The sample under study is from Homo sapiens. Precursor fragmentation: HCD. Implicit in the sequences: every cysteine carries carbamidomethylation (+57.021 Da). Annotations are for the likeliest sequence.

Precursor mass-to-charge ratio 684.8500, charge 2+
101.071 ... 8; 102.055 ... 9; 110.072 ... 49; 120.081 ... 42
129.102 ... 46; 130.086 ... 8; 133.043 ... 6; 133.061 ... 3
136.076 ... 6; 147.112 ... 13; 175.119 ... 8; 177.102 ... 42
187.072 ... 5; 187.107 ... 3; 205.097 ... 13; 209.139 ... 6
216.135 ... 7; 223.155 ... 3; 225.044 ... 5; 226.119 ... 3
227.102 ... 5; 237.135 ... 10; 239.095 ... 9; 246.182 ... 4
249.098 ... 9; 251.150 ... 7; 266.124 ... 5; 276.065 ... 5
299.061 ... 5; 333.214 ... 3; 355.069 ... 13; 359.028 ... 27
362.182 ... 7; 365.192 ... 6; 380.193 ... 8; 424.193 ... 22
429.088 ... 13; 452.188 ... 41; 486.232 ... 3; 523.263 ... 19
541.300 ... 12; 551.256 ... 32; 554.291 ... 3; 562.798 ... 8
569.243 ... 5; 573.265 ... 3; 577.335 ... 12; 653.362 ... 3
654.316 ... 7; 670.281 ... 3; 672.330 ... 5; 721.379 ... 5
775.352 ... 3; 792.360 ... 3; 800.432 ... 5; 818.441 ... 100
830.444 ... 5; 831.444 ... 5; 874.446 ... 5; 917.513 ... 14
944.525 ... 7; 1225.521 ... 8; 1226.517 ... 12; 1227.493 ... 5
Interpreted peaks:
  101.07 immonium Q
  110.07 immonium H
  120.08 immonium F
  129.10 y1-H2O
  130.09 y1-NH3
  147.11 y1
  187.07 b2
  187.11 int(SV)
  209.14 int(HV-CO)
  237.14 int(HV)
  246.18 y2
  266.12 int(QH)
  333.21 y3
  365.19 int(QHV)
  424.19 a4
  452.19 b4
  486.23 int(PGSPF)
  523.26 a5
  551.26 b5
  573.27 int(PGSPFS)
  577.34 y5
  721.38 y7
  792.36 b8
  800.43 y8-H2O
  818.44 y8
  917.51 y9
Potential peptides:
- ADQHVPGSPFSVK, confident, 99%
Mods: none
Elemental formula: C61H93N17O19
Calculated mass: 1367.6834 Da
Protein: Filamin-A (FLNA, P21333)
Position in protein: 2121-2133
Protein's organism: Homo sapiens